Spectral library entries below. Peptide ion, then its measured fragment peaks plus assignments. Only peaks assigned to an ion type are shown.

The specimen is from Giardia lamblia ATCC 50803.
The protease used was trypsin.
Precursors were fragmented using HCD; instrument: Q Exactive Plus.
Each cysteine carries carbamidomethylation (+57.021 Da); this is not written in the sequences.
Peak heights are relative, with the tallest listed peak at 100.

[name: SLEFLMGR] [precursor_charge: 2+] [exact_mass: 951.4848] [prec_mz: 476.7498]
Mass|RA %|label
86.10|100|immonium L/I
173.13|94|a2
201.12|38|b2
175.12|34|y1
752.38|32|y6
623.33|24|y5
120.08|21|immonium F
363.18|14|y3
232.14|10|y2
102.06|8|immonium E
330.16|7|b3
84.05|6|immonium E-18
158.09|5|y1-17
104.05|4|immonium M
734.36|3|y6-18
112.09|3|immonium R-17
Confidence: 0.98